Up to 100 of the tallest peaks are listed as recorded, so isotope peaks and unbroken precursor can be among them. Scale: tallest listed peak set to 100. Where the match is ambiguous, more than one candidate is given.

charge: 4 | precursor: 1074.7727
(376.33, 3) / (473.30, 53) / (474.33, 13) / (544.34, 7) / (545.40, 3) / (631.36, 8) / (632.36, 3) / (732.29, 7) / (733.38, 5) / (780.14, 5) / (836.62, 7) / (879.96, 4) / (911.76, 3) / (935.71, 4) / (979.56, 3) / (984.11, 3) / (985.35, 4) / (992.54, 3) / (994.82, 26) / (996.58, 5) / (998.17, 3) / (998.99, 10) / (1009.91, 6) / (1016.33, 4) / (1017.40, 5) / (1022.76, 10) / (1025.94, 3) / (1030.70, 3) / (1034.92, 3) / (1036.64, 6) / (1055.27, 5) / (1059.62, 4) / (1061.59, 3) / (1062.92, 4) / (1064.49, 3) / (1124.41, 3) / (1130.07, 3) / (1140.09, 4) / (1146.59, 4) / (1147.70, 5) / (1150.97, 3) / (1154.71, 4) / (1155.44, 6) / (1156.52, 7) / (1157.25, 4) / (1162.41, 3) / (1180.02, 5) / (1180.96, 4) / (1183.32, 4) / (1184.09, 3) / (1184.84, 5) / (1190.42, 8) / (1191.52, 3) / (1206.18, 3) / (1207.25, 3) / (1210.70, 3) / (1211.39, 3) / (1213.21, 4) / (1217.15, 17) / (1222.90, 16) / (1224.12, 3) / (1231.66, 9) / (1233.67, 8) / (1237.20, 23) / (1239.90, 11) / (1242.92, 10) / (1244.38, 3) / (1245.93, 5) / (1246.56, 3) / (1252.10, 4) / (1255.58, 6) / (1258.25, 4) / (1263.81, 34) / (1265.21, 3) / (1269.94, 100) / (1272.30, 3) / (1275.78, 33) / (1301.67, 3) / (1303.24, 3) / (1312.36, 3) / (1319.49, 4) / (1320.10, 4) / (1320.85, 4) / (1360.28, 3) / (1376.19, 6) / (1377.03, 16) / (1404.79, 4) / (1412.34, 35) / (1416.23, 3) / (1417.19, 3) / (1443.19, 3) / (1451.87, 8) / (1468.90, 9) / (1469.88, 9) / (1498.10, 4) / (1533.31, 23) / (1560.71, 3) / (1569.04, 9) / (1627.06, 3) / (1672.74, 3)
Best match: [+229.1629]-AQPLEDLASFQELSQTPGHTEELANGAADS[+79.9663]FTSAPK[+229.1629], probability 40%; alternatively [+229.1629]-AQPLEDLASFQELSQT[+79.9663]PGHTEELANGAADSFTSAPK[+229.1629], probability 35%; alternatively [+229.1629]-AQPLEDLASFQELS[+79.9663]QTPGHTEELANGAADSFTSAPK[+229.1629], probability 10%; alternatively [+229.1629]-AQPLEDLASFQELSQTPGHT[+79.9663]EELANGAADSFTSAPK[+229.1629], probability 5%
Same sequence; the site is what is uncertain.
Fragment matches under the best match: y1 376.33, y2 473.30, y2 iso1 474.33, y3 544.34, y3 iso1 545.40, y4 631.36, y4 iso1 632.36, b16++ 994.82, b7 996.58, b19++ 1140.09, b9 1154.71, b20++ 1190.42, y22++ 1269.94, b10 1301.67, b23++ 1376.19, b25++ 1468.90, y14-H3PO4 1560.71

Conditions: The sample originates from Homo sapiens. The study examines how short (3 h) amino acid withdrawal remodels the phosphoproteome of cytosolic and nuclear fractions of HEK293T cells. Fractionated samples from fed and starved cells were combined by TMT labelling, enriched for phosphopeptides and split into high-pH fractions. Digestion enzyme: trypsin. Spectra from Orbitrap Fusion Lumos, fragmentation method CID. Low-resolution MS/MS; allow 0.5 m/z on fragment masses.